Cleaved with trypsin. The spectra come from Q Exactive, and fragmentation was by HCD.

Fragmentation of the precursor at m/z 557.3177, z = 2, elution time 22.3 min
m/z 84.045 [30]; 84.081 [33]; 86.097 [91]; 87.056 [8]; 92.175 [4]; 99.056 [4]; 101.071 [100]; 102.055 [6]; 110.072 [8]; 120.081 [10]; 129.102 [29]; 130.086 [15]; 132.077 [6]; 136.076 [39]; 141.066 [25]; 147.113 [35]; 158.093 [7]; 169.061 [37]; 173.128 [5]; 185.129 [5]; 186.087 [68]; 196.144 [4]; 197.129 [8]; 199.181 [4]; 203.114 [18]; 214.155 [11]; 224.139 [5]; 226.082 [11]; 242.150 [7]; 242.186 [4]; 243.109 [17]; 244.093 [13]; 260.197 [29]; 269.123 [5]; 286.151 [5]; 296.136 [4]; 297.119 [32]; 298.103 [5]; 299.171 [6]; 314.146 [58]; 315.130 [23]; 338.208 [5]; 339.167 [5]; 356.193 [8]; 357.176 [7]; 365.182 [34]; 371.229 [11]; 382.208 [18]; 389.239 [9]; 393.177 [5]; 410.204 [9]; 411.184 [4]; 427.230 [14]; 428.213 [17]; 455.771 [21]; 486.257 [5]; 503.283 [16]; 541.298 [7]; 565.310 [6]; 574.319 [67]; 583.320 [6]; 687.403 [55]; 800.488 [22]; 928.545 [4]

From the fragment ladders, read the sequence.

The precursor m/z of 557.3177 at charge 2+ translates to a neutral mass of 1112.621 Da.

y ions: C-terminus first, starting mass water plus a proton (19.018):
y1 147.113: +128.095 = K
y2 260.197: +113.084 = L/I
y3 389.239: +129.042 = E
y4 503.283: +114.044 = N
y5 574.319: +71.036 = A
y6 687.403: +113.084 = L/I
y7 800.488: +113.085 = L/I
y8 928.545: +128.057 = Q
MH+ exceeds the last y ion by 185.08, corresponding to a gap, perhaps A + N, or G + Q

With a proton (1.007) as the starting point, the b ladder from the N-terminus reads:
b2 186.087: +185.080 = a gap, perhaps A + N, or G + Q
b3 314.146: +128.059 = Q
b4 427.230: +113.084 = L/I

These singly charged ions give only part of the sequence: [185.080]QLLANELK. Read L as L or I.

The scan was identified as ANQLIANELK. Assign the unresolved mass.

AN accounts for the 185.080 gap (calc. 185.080).
The peptide's calculated mass is 1112.619 Da.

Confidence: 0.99
Annotation: 84.05 Imm-E-H2O | 84.08 Imm-K-NH3 | 86.10 Imm-L/I | 87.06 Imm-N | 101.07 Imm-Q | 102.06 Imm-E | 129.10 y1-H2O | 130.09 y1-NH3 | 147.11 y1 | 158.09 a2 | 169.06 b2-NH3 | 185.13 internal IA | 186.09 b2 | 214.16 internal QL-CO | 226.08 internal NE-H2O | 242.15 internal QL | 242.19 y2-H2O | 243.11 internal NQ | 244.09 internal NE | 260.20 y2 | 286.15 a3 | 296.14 b3-H2O | 297.12 b3-NH3 | 299.17 internal IAN | 314.15 b3 | 315.13 internal ANE | 339.17 internal NEL-H2O | 356.19 internal NQL | 357.18 internal NEL | 371.23 y3-H2O | 389.24 y3 | 410.20 b4-NH3 | 427.23 b4 | 428.21 internal IANE | 455.77 y8-H2O²⁺ | 486.26 y4-NH3 | 503.28 y4 | 574.32 y5 | 687.40 y6 | 800.49 y7 | 928.55 y8